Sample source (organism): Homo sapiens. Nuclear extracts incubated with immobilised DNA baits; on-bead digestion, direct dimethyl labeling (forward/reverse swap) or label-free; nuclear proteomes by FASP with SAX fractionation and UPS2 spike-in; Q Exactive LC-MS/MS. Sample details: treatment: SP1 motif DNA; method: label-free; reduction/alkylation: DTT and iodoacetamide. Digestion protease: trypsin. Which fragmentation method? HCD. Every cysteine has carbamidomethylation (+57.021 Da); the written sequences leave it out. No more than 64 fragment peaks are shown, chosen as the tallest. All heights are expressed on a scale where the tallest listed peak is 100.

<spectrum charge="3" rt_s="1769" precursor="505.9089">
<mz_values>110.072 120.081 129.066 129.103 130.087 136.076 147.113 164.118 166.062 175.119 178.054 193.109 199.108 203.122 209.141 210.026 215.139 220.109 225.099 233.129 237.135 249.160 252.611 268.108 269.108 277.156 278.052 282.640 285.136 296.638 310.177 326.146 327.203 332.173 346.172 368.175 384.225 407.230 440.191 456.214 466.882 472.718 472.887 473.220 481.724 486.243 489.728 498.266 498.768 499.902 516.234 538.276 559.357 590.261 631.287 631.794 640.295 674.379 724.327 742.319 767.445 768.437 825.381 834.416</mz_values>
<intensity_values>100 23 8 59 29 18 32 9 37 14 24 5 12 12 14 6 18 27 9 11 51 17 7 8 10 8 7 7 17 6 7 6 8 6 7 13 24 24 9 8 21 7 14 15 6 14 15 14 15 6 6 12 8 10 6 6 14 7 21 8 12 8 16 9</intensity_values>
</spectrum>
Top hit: VHMVSHTGEMPYK - secure
Mods: none
Molecular formula: C66H102N18O19S2
Theoretical neutral mass: 1514.7010 Da
Error: +2.5 ppm
Protein: Zinc finger and BTB domain-containing protein 48 (ZBTB48, P10074)
Position in protein: 367-379
Stretches of unproven order: V4-S5, G8-E9
Fragment ions:
imm H: 110.072
y1-18: 129.103
b2: 237.135
y1: 147.113
y1-17: 130.087
y3: 407.230
y6: 724.327
imm Y: 136.076
y7: 825.381
y12(3+) M+1: 473.220
b9(2+): 489.728
a2: 209.141
y12(3+): 472.887
y11(2+): 640.295
b3: 368.175
y4: 538.276
internal HM: 269.108
internal SH: 225.099
b6(2+): 346.172
y2: 310.177
y8-18(2+): 472.718
internal SHT: 326.146
y11-18(2+) M+1: 631.794
y11-18(2+): 631.287
y9-18(2+): 516.234
y8(2+): 481.724
precursor-18(3+): 499.902